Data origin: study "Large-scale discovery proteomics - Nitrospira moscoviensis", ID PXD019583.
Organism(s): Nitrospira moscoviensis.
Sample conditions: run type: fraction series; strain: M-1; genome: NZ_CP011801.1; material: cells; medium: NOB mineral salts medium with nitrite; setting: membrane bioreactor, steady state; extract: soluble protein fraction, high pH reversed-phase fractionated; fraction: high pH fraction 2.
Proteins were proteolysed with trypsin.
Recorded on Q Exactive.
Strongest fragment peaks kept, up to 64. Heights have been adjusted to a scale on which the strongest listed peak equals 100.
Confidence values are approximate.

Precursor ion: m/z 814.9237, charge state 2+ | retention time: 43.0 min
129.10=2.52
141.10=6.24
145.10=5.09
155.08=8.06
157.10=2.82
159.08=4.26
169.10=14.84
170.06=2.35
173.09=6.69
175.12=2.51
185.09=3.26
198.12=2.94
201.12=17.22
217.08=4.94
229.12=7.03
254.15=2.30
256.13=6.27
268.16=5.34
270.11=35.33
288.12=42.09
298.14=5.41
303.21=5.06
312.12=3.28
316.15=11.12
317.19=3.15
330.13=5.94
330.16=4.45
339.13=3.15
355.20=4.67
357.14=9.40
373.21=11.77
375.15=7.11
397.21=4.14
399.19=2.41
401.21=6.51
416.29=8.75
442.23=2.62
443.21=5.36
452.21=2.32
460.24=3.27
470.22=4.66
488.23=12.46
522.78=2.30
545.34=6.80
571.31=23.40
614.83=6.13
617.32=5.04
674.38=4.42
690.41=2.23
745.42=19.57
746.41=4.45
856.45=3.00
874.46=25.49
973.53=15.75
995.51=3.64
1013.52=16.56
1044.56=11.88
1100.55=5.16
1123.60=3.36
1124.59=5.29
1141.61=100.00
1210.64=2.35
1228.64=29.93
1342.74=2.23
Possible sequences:
1. ATDLSPAVEAEEIRK [0.99]
Mods: none
Formula: C69H117N19O26
Error: -5.4 ppm
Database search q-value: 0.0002
Observed mass: 1627.833 Da
Fragment matches: 303.21 y2 +RK | 416.29 y3 +I | 545.34 y4 +E | 674.38 y5 +E | 745.42 y6 +A | 874.46 y7 +E | 973.53 y8 +V | 1044.56 y9 +A | 522.78 y9²⁺ | 1141.61 y10 +P | 571.31 y10²⁺ | 1228.64 y11 +S | 614.83 y11²⁺ | 173.09 b2 +AT | 288.12 b3 +D | 401.21 b4 +L | 488.23 b5 +S | 129.10 y1-H2O | 856.45 y7-H2O | 1123.60 y10-H2O | 1124.59 y10-NH3 | 1210.64 y11-H2O | 155.08 b2-H2O | 270.11 b3-H2O | 470.22 b5-H2O | 145.10 a2 | 373.21 a4 | 460.24 a5 | 141.10 internal-PA-CO | 157.10 internal-SP-CO | 169.10 internal-PA | 185.09 internal-SP | 201.12 internal-LS | 217.08 internal-TD | 229.12 internal-DL | 256.13 internal-SPA | 268.16 internal-PAV | 298.14 internal-DLS-H2O | 312.12 internal-EAE-H2O | 316.15 internal-DLS | 330.13 internal-EAE | 330.16 internal-TDL | 355.20 internal-SPAV | 397.21 internal-PAVE | 443.21 internal-AEEI